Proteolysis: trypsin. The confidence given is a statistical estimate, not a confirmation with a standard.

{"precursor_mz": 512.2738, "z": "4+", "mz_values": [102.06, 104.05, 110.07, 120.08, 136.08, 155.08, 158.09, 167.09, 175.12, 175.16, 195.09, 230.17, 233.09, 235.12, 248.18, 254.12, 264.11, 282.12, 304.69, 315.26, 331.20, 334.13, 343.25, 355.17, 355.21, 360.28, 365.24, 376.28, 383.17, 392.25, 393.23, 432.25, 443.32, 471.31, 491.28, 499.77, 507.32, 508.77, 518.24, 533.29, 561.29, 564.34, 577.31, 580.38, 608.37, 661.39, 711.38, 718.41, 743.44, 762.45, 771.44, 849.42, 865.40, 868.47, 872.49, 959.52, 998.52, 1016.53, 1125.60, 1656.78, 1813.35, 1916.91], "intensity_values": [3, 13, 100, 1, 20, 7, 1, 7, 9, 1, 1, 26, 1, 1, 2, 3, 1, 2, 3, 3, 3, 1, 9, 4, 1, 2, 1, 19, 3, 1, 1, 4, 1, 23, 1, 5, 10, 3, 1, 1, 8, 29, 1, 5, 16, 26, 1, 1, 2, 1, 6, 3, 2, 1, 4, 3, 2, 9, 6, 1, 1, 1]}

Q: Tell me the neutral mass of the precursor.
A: 2045.066 Da, calculated as (m/z − 1.00728) × 4.

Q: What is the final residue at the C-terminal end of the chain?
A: Lysine (K)

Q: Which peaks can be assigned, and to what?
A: 376.28 (y(1) +K(tmt)), 507.32 (y(2) +M), 564.34 (y(3) +G), 661.39 (y(4) +P), 331.20 (y(4)(2+)), 762.45 (y(5) +T), 343.25 (b(1) +(tmt)-L), 471.31 (b(2) +Q), 608.37 (b(3) +H), 304.69 (b(3)(2+)), 771.44 (b(4) +Y), 872.49 (b(5) +T), 959.52 (b(6) +S), 1016.53 (b(7) +G), 508.77 (b(7)(2+)), 577.31 (b(8)(2+) +H), 998.52 (b(7)-18), 499.77 (b(7)-18(2+)), 315.26 (a(1)), 443.32 (a(2)), 580.38 (a(3)), 743.44 (a(4)), 155.08 (internal-PG), 167.09 (internal-GH-28), 195.09 (internal-GH), 233.09 (internal-MT), 264.11 (internal-SGH-18), 282.12 (internal-SGH), 383.17 (internal-TSGH), 104.05 (immonium M), 110.07 (immonium H), 136.08 (immonium Y), 230.17 (tag ion)

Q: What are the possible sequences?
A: (tmt)-LQHYTSGHMTPGMK(tmt) (confidence 99%)

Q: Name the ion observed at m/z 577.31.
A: It is b(8)(2+) at m/z 577.31: the first 8 residues (LQHYTSGH), charge 2+.

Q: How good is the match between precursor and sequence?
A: Error +3.3 ppm vs. calculated m/z 512.2721.

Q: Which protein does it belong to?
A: Ephrin type-B receptor 2 (EPHB2, P29323), residues 581 to 594.

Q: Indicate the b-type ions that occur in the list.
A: b1, b2, b3, b4, b5, b6, b7 and b8.